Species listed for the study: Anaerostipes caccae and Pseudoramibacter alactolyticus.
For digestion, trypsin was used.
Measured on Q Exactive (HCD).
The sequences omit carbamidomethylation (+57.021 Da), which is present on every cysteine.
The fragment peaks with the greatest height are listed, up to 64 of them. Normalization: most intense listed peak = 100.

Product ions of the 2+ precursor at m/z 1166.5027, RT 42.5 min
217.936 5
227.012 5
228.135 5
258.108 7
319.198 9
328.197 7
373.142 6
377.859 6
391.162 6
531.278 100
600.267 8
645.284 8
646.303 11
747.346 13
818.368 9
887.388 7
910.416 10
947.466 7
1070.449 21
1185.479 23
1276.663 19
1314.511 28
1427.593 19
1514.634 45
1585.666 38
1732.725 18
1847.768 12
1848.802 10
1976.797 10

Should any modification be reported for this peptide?
No reportable modification.

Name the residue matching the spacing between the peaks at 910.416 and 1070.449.
Subtraction gives 160.033, which matches the residue mass of cysteine (C) with carbamidomethylation (160.031).

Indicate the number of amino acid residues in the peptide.
22 residues in total.

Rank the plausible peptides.
GAVGAEDFASLEDCYTDPDTAK (99%)

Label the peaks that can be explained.
b(3) at 228.135, int. GAE at 258.108, y(3) at 319.198, y(5) at 531.278, b(7) at 600.267, y(6) at 646.303, b(8) at 747.346, b(9) at 818.368, b(10)-H2O at 887.388, y(8) at 910.416, y(9) at 1070.449, y(10) at 1185.479, y(11) at 1314.511, y(12) at 1427.593, y(13) at 1514.634, b(15) at 1585.666, y(15) at 1732.725, y(16) at 1847.768, y(17) at 1976.797

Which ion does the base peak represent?
m/z: 531.278 | Ion: y(5) | Description: the last 5 residues (PDTAK), charge 1+

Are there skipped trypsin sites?
Count: 0.